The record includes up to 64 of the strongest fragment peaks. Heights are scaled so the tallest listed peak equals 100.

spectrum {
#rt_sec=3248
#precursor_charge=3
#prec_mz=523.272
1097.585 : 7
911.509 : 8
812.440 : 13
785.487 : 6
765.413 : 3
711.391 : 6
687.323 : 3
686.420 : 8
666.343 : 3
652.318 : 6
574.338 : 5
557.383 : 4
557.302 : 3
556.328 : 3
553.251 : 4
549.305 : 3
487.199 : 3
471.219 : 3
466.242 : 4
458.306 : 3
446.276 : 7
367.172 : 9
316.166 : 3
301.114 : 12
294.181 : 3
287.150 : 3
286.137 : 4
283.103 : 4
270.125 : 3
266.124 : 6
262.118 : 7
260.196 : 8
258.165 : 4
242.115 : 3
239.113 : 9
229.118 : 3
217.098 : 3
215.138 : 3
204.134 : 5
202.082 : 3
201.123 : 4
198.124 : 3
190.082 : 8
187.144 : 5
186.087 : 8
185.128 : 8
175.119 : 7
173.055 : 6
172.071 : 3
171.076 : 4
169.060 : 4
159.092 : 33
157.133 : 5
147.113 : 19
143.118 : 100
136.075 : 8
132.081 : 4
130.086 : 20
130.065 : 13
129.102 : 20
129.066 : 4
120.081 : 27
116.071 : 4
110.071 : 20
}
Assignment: [+57.0215]-IDGQWVTHQWLK, 65%
Measured neutral mass: 1566.794 Da
Assigned peaks:
147.113,y1
260.196,y2
446.276,y3
574.338,y4
711.391,y5
812.440,y6
911.509,y7
1097.585,y8
286.137,b2
471.219,b4
129.102,y1-H2O
130.086,y1-NH3
557.302,y4-NH3
553.251,b9-NH3 2+
143.118,a1
173.055,internal DG
186.087,internal GQ
201.123,internal VT
239.113,internal TH
266.124,internal HQ
301.114,internal DGQ
367.172,internal THQ
466.242,internal VTHQ
110.071,imm. H
159.092,imm. W

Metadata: The origin of the sample is Escherichia coli. Proteolysis was carried out with trypsin. The spectra come from Q Exactive, and fragmentation was by HCD.